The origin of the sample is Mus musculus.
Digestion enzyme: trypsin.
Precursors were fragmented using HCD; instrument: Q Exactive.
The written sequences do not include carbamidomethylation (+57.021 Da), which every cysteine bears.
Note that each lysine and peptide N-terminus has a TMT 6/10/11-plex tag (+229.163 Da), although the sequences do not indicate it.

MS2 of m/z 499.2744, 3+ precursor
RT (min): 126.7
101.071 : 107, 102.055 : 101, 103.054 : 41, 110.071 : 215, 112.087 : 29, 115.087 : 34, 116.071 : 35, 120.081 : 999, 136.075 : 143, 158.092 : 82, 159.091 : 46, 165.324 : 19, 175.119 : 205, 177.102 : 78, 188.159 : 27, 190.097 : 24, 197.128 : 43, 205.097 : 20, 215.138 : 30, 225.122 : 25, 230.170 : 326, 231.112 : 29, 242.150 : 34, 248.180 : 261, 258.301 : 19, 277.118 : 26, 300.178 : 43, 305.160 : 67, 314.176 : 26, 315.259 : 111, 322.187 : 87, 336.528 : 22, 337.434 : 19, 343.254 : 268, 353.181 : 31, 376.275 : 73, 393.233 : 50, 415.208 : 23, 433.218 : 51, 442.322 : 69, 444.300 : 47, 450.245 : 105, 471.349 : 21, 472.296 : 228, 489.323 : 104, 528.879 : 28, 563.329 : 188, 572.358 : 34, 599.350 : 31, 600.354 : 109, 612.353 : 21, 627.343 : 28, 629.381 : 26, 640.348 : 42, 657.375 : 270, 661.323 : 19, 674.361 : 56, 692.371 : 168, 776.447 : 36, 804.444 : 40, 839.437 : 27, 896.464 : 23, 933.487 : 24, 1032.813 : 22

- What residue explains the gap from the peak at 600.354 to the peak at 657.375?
  The spacing comes out at 57.021. That corresponds to glycine (G), residue mass 57.021.

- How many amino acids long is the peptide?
  It has 10 residues.

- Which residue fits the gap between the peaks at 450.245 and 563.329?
  The interval measures 113.084 and matches leucine or isoleucine (L/I), residue mass 113.084.

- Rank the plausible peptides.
  LEQGFELQFR (0.99)

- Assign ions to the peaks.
  101.071 (immonium Q) | 102.055 (immonium E) | 112.087 (immonium R-NH3) | 120.081 (immonium F) | 158.092 (y1-NH3) | 175.119 (y1) | 177.102 (int GF-CO) | 205.097 (int GF) | 230.170 (whole tag) | 242.150 (int LQ) | 277.118 (int FE) | 305.160 (y2-NH3) | 315.259 (a1) | 322.187 (y2) | 343.254 (b1) | 433.218 (y3-NH3) | 444.300 (a2) | 450.245 (y3) | 472.296 (b2) | 563.329 (y4) | 572.358 (a3) | 600.354 (b3) | 629.381 (a4) | 640.348 (b4-NH3) | 657.375 (b4) | 674.361 (y5-H2O) | 692.371 (y5) | 776.447 (a5) | 804.444 (b5) | 839.437 (y6) | 896.464 (y7) | 933.487 (b6)

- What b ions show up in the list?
  b1, b2, b3, b4, b5 and b6.